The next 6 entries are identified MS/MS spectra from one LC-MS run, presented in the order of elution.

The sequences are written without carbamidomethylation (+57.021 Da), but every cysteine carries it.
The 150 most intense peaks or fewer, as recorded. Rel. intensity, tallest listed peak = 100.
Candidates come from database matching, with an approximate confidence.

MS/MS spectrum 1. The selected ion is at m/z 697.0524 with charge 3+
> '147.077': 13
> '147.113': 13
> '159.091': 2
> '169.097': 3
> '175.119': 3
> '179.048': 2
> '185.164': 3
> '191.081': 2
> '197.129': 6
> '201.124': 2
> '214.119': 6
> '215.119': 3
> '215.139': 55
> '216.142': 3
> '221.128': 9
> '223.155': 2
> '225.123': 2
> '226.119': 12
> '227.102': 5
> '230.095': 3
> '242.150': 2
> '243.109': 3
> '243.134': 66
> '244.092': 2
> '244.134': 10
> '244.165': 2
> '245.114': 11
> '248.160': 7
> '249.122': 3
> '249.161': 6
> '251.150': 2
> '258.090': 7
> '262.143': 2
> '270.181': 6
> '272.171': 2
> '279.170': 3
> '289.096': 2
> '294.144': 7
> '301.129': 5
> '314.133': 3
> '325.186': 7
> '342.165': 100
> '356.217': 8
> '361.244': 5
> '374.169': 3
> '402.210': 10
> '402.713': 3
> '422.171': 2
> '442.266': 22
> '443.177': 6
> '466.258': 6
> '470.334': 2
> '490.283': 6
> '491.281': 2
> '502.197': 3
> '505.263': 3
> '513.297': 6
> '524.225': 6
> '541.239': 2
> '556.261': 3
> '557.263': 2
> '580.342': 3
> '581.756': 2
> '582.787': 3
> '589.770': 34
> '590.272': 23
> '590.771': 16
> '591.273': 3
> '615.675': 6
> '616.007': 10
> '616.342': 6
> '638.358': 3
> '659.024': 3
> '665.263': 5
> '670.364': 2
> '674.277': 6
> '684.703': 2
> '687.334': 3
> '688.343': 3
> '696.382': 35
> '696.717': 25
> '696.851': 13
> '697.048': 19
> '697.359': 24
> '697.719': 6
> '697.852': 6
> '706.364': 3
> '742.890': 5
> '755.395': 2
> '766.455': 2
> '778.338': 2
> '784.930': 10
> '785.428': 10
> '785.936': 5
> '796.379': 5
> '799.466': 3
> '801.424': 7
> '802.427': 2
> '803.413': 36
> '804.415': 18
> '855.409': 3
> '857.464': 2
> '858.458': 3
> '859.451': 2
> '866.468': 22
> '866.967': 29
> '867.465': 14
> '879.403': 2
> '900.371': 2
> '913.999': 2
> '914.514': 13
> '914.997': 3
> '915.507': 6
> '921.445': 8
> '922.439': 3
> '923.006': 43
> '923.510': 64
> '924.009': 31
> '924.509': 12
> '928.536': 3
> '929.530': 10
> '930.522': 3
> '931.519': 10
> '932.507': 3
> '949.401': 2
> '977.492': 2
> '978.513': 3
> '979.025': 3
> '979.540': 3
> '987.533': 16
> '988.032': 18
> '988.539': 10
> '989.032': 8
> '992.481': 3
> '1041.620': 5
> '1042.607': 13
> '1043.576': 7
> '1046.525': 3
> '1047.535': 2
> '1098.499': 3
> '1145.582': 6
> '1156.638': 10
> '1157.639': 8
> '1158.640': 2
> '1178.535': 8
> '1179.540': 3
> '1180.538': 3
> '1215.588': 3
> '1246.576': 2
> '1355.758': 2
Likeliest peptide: LELYGRPVIDKPSEELTK at M+2
Estimated probability: 99%
Other candidates: none in contention
Annotation: 147.113 (y1+), 248.160 (y2+), 361.244 (y3+), 490.283 (y4+), 706.364 (y6+), 803.413 (y7+), 402.210 (y7++), 931.519 (y8+), 466.258 (y8++), 1046.525 (y9+), 1355.758 (y12+), 784.930 (y14++), 866.468 (y15++), 923.006 (y16++), 615.675 (y16+++), 987.533 (y17++), 243.134 (b2+), 356.217 (b3+), 928.536 (b8+), 1041.620 (b9+), 1156.638 (b10+), 857.464 (y15-H2O++), 913.999 (y16-H2O++), 978.513 (y17-H2O++), 225.123 (b2-H2O+), 215.139 (a2+), 696.382 (precursor+++), 314.133 (int PSE), 443.177 (int PSEE), 556.261 (int PSEEL), 216.142 (a2+ 13C), 402.713 (y7++ 13C), 557.263 (int PSEEL 13C), 616.007 (y16+++ 13C), 616.342 (y16+++ 13C2), 696.717 (precursor+++ 13C), 697.048 (precursor+++ 13C2), 785.428 (y14++ 13C), 785.936 (y14++ 13C2), 804.415 (y7+ 13C), 866.967 (y15++ 13C), 867.465 (y15++ 13C2), 923.510 (y16++ 13C), 924.009 (y16++ 13C2), 924.509 (y16++ 13C3), 988.032 (y17++ 13C), 988.539 (y17++ 13C2), 1047.535 (y9+ 13C), 1157.639 (b10+ 13C), 1158.640 (b10+ 13C2)

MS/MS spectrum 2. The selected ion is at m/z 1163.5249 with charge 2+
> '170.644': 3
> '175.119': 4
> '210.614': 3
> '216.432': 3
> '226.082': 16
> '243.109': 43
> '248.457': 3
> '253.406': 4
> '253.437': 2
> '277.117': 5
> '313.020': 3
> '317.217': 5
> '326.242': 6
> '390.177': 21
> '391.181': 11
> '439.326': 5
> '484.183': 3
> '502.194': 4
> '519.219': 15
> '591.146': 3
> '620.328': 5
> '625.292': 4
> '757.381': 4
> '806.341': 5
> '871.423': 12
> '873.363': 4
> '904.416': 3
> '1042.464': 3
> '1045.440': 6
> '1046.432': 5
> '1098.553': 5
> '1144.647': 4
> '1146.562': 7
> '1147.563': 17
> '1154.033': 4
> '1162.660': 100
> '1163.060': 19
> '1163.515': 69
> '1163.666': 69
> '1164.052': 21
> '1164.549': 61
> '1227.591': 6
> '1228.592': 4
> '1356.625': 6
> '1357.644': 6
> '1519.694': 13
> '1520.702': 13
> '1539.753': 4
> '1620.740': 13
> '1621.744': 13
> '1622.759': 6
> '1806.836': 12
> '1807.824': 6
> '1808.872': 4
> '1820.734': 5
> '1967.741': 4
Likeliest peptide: NQFEWTYEENINHSSEAVK at M+1
Estimated probability: 99%
Other candidates: none in contention
Annotation: 317.217 (y3+), 620.328 (y6+), 757.381 (y7+), 871.423 (y8+), 1098.553 (y10+), 1227.591 (y11+), 1356.625 (y12+), 1519.694 (y13+), 1620.740 (y14+), 1806.836 (y15+), 243.109 (b2+), 390.177 (b3+), 519.219 (b4+), 806.341 (b6+), 226.082 (b2-NH3+), 502.194 (b4-NH3+), 1154.033 (precursor-H2O++), 277.117 (int FE), 391.181 (b3+ 13C), 1228.592 (y11+ 13C), 1520.702 (y13+ 13C), 1621.744 (y14+ 13C), 1622.759 (y14+ 13C2), 1807.824 (y15+ 13C)

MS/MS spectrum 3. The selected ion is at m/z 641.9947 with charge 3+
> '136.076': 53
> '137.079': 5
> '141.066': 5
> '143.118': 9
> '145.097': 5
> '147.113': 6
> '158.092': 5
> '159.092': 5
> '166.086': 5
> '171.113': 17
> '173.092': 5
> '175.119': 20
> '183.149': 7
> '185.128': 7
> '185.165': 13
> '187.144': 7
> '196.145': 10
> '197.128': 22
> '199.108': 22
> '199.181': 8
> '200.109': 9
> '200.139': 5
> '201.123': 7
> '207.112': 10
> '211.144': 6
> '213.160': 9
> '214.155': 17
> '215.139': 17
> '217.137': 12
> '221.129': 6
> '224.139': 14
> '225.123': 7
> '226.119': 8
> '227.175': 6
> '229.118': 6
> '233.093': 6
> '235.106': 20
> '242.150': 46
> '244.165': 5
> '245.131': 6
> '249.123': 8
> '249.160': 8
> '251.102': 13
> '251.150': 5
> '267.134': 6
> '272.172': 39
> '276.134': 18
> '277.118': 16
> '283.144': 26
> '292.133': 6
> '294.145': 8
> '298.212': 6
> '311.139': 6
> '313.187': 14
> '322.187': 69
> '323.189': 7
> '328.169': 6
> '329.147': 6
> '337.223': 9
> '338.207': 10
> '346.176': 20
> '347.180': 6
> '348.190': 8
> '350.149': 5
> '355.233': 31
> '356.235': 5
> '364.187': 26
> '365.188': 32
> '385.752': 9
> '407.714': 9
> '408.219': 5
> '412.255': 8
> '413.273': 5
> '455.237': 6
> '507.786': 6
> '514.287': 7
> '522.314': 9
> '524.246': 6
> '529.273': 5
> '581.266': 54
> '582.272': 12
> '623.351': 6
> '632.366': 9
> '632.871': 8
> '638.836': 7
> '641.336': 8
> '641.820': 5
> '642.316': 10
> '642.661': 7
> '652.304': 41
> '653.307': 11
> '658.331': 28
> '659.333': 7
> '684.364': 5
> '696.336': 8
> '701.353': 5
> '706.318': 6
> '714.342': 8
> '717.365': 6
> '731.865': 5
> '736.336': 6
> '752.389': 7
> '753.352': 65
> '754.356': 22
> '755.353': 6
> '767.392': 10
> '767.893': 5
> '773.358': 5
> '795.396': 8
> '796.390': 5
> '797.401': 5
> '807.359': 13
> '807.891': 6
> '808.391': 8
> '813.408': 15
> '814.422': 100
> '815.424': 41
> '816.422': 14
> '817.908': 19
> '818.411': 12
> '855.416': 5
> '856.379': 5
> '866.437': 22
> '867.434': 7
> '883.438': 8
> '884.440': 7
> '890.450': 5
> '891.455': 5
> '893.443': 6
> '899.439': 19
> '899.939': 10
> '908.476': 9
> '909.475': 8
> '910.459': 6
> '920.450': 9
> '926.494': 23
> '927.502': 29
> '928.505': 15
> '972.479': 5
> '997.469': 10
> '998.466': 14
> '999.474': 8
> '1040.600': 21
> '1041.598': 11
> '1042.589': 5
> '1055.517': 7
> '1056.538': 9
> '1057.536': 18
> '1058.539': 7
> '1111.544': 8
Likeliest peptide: ELNKNDVLMITAGSDFR at M+1
Estimated probability: 99%
Other candidates: none in contention
Annotation: 175.119 (y1+), 322.187 (y2+), 524.246 (y4+), 581.266 (y5+), 652.304 (y6+), 753.352 (y7+), 866.437 (y8+), 997.469 (y9+), 714.342 (b6+), 813.408 (b7+), 926.494 (b8+), 1057.536 (b9+), 529.273 (b9++), 158.092 (y1-NH3+), 225.123 (b2-H2O+), 696.336 (b6-H2O+), 795.396 (b7-H2O+), 908.476 (b8-H2O+), 455.237 (b8-NH3++), 215.139 (a2+), 328.169 (int MIT-H2O), 329.147 (int NDV), 346.176 (int MIT), 323.189 (y2+ 13C), 347.180 (int MIT 13C), 582.272 (y5+ 13C), 653.307 (y6+ 13C), 754.356 (y7+ 13C), 755.353 (y7+ 13C2), 867.434 (y8+ 13C), 909.475 (b8-H2O+ 13C), 927.502 (b8+ 13C), 928.505 (b8+ 13C2), 998.466 (y9+ 13C), 999.474 (y9+ 13C2), 1058.539 (b9+ 13C)

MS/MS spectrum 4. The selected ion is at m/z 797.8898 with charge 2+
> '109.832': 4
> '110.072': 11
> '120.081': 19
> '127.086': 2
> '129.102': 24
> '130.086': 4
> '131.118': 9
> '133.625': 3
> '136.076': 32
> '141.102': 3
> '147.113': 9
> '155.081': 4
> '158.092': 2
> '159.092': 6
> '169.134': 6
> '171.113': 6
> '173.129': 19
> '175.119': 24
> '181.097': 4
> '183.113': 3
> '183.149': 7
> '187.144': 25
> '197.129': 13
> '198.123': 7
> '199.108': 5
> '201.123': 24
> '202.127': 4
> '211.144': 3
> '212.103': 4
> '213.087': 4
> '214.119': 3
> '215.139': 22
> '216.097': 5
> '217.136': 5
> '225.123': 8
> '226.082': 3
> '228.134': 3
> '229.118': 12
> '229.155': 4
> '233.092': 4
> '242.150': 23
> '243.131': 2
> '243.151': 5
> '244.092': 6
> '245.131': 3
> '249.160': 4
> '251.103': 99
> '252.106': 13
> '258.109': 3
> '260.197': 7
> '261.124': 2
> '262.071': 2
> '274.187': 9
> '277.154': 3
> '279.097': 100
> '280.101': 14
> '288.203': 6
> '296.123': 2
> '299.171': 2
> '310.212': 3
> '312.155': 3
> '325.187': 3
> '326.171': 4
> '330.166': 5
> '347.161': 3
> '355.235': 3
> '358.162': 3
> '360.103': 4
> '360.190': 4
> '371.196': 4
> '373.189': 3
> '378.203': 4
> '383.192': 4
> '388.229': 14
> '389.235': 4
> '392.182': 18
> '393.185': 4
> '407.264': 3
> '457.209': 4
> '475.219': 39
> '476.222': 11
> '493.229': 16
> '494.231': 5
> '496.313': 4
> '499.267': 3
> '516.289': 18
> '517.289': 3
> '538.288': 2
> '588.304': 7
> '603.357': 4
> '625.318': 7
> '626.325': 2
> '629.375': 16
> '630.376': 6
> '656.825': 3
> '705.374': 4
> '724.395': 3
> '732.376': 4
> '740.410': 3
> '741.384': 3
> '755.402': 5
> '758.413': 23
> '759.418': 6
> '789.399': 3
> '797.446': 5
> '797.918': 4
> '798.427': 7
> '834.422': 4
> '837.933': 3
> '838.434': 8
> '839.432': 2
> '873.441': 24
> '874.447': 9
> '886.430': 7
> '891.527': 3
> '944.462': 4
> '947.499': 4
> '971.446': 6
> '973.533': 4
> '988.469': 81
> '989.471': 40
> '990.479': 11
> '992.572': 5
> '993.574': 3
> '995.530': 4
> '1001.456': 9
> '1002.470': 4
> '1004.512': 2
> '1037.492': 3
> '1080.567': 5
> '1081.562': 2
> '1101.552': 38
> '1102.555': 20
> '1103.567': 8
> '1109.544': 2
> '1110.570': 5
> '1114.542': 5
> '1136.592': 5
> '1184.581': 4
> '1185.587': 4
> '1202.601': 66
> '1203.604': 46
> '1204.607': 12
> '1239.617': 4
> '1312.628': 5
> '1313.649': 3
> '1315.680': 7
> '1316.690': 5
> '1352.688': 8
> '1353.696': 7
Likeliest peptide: DYITIDDELQNVR at M+1
Estimated probability: 99%
Other candidates: none in contention
Annotation: 175.119 (y1+), 274.187 (y2+), 388.229 (y3+), 516.289 (y4+), 629.375 (y5+), 758.413 (y6+), 873.441 (y7+), 988.469 (y8+), 1101.552 (y9+), 1202.601 (y10+), 1315.680 (y11+), 279.097 (b2+), 392.182 (b3+), 493.229 (b4+), 158.092 (y1-NH3+), 499.267 (y4-NH3+), 740.410 (y6-H2O+), 741.384 (y6-NH3+), 971.446 (y8-NH3+), 1184.581 (y10-H2O+), 475.219 (b4-H2O+), 588.304 (b5-H2O+), 251.103 (a2+), 187.144 (int IT-CO), 197.129 (int IT-H2O), 201.123 (int ID-CO), 214.119 (int NV), 215.139 (int IT), 229.118 (int ID), 242.150 (int LQ), 249.160 (int YI-CO), 277.154 (int YI), 312.155 (int TID-H2O), 330.166 (int TID), 358.162 (int DEL), 360.103 (int DDE), 360.190 (int YIT-H2O), 378.203 (int YIT), 136.076 (imm. Y), 202.127 (int ID-CO 13C), 243.151 (int LQ 13C), 252.106 (a2+ 13C), 280.101 (b2+ 13C), 389.235 (y3+ 13C), 393.185 (b3+ 13C), 476.222 (b4-H2O+ 13C), 494.231 (b4+ 13C), 517.289 (y4+ 13C), 630.376 (y5+ 13C), 759.418 (y6+ 13C), 874.447 (y7+ 13C), 989.471 (y8+ 13C), 990.479 (y8+ 13C2), 1102.555 (y9+ 13C), 1103.567 (y9+ 13C2), 1185.587 (y10-H2O+ 13C), 1203.604 (y10+ 13C), 1204.607 (y10+ 13C2), 1316.690 (y11+ 13C)

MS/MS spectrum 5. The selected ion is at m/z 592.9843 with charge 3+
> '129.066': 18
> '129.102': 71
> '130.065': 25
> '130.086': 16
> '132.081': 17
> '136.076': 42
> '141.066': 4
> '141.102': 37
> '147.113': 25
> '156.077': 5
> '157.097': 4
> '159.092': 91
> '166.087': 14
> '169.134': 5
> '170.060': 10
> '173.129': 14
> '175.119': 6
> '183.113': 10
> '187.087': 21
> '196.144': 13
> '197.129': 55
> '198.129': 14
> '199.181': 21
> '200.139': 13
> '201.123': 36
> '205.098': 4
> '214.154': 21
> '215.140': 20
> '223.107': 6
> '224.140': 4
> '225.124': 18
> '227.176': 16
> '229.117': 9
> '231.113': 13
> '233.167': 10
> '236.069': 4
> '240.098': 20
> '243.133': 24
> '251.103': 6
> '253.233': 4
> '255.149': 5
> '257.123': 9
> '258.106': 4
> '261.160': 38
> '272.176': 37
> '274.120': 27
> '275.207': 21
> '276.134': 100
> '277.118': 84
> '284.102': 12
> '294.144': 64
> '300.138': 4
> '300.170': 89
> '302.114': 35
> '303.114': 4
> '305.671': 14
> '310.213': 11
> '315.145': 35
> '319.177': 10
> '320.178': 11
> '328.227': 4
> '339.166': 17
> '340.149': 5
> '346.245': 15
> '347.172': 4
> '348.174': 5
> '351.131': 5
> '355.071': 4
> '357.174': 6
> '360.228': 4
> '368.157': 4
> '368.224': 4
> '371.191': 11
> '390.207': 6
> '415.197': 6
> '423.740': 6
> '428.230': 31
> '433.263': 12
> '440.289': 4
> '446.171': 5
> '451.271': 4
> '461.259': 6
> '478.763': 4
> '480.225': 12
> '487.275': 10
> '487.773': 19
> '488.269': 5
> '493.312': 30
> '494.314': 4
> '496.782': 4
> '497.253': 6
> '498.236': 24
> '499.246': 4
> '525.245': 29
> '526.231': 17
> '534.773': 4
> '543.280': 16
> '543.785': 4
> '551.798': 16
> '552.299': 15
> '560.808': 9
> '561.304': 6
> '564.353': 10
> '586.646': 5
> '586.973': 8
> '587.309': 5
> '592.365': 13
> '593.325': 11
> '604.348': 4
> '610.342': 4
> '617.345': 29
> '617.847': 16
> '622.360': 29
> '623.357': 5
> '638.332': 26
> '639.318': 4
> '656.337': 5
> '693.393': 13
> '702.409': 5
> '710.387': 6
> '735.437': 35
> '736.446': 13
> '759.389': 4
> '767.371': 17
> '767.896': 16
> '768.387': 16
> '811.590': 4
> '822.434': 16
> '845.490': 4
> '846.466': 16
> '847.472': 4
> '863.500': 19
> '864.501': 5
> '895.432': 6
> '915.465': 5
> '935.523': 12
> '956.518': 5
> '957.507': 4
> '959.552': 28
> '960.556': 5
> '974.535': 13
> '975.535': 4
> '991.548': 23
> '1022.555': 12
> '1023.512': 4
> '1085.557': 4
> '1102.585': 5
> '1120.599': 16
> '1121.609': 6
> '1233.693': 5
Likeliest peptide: QLDWLEQQLEFAKK at M+1
Estimated probability: 99%
Other candidates: none in contention
Annotation: 147.113 (y1+), 275.207 (y2+), 346.245 (y3+), 493.312 (y4+), 622.360 (y5+), 735.437 (y6+), 368.224 (y6++), 863.500 (y7+), 991.548 (y8+), 1120.599 (y9+), 560.808 (y9++), 1233.693 (y10+), 617.345 (y10++), 710.387 (y11++), 767.896 (y12++), 357.174 (b3+), 656.337 (b5+), 129.102 (y1-H2O+), 130.086 (y1-NH3+), 604.348 (y5-H2O+), 845.490 (y7-H2O+), 846.466 (y7-NH3+), 423.740 (y7-NH3++), 974.535 (y8-NH3+), 487.275 (y8-H2O++), 487.773 (y8-NH3++), 1102.585 (y9-H2O+), 551.798 (y9-H2O++), 759.389 (y12-NH3++), 224.140 (b2-H2O+), 225.124 (b2-NH3+), 339.166 (b3-H2O+), 340.149 (b3-NH3+), 525.245 (b4-H2O+), 526.231 (b4-NH3+), 638.332 (b5-H2O+), 639.318 (b5-NH3+), 767.371 (b6-H2O+), 895.432 (b7-H2O+), 214.154 (a2+), 586.646 (precursor-H2O+++), 586.973 (precursor-NH3+++), 371.191 (int LEQ), 415.197 (int LDW), 159.092 (imm. W), 494.314 (y4+ 13C), 552.299 (y9-H2O++ 13C), 587.309 (precursor-NH3+++ 13C), 617.847 (y10++ 13C), 736.446 (y6+ 13C), 847.472 (y7-NH3+ 13C), 864.501 (y7+ 13C), 975.535 (y8-NH3+ 13C), 1121.609 (y9+ 13C)

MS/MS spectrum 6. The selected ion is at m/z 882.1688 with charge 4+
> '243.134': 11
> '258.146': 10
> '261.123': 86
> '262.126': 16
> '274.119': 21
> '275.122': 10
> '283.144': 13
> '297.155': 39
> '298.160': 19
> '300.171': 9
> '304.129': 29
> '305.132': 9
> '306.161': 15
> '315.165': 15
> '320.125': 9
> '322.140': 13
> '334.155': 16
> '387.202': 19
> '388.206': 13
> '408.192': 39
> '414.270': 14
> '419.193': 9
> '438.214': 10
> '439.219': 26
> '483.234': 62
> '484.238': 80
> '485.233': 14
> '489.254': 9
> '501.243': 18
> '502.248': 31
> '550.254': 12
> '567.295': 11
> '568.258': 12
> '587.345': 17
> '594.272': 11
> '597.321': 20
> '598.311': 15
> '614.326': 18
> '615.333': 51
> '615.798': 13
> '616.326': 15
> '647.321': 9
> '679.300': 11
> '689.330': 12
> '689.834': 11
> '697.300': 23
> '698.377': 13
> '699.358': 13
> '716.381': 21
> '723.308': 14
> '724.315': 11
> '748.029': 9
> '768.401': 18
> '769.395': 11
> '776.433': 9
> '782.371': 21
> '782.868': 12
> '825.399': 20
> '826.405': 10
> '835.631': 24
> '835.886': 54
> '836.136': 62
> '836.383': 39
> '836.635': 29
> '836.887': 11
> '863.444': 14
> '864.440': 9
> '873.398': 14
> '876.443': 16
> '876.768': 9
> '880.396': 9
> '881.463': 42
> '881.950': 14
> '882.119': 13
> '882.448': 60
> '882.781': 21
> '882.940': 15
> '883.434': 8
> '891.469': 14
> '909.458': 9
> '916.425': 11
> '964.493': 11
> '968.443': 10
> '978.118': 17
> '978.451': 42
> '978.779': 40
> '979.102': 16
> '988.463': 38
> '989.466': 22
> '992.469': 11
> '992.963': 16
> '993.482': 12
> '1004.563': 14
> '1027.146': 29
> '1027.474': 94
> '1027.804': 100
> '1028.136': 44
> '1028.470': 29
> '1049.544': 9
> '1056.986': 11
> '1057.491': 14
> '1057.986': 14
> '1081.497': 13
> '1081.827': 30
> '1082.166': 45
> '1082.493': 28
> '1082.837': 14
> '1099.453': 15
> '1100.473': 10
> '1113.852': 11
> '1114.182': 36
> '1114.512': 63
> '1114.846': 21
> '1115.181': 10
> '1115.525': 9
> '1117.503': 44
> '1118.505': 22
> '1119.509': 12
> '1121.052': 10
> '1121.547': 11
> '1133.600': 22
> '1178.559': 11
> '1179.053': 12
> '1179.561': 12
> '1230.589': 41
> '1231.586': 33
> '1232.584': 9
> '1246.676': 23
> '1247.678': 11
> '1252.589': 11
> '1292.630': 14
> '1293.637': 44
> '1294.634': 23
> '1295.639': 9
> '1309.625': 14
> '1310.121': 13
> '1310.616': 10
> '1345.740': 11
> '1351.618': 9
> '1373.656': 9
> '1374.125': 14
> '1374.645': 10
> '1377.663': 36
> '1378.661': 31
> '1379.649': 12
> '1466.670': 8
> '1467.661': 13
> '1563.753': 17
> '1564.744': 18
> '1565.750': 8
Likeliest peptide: AIPYFWENFDKEGYSLWFLEYKEEYEK at M+2
Estimated probability: 95%
Other candidates: AIPYFWEN(+0.98)FDKEGYSLWFLEYKEEYEK at M+1 - 5%
Deamidation and a 13C precursor both add about 1 Da.
Annotation (first sequence): 439.219 (y3+), 568.258 (y4+), 697.300 (y5+), 825.399 (y6+), 988.463 (y7+), 1117.503 (y8+), 1230.589 (y9+), 615.798 (y9++), 1377.663 (y10+), 689.330 (y10++), 1563.753 (y11+), 782.371 (y11++), 992.469 (y15++), 1056.986 (y16++), 1121.052 (y17++), 1178.559 (y18++), 1373.656 (y21++), 1466.670 (y22++), 978.118 (y22+++), 1027.146 (y23+++), 1081.497 (y24+++), 1113.852 (y25+++), 835.631 (y25++++), 258.146 (y2-H2O+), 550.254 (y4-H2O+), 679.300 (y5-H2O+), 1100.473 (y8-NH3+), 297.155 (int KEG-H2O), 315.165 (int KEG), 387.202 (int SLW), 408.192 (int PYF), 594.272 (int PYFW), 689.834 (y10++ 13C), 782.868 (y11++ 13C), 826.405 (y6+ 13C), 835.886 (y25++++ 13C), 836.136 (y25++++ 13C2), 836.383 (y25++++ 13C3), 978.451 (y22+++ 13C), 978.779 (y22+++ 13C2), 989.466 (y7+ 13C), 992.963 (y15++ 13C), 1027.474 (y23+++ 13C), 1027.804 (y23+++ 13C2), 1028.136 (y23+++ 13C3), 1057.491 (y16++ 13C), 1057.986 (y16++ 13C2), 1081.827 (y24+++ 13C), 1082.166 (y24+++ 13C2), 1082.493 (y24+++ 13C3), 1114.182 (y25+++ 13C), 1114.512 (y25+++ 13C2), 1114.846 (y25+++ 13C3), 1118.505 (y8+ 13C), 1119.509 (y8+ 13C2), 1121.547 (y17++ 13C), 1179.053 (y18++ 13C), 1179.561 (y18++ 13C2), 1231.586 (y9+ 13C), 1232.584 (y9+ 13C2), 1378.661 (y10+ 13C), 1564.744 (y11+ 13C), 1565.750 (y11+ 13C2)

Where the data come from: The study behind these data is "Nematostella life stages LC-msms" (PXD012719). Biological source: Nematostella vectensis. The digest was prepared with trypsin. Mass spectrometer Q Exactive, fragmentation HCD.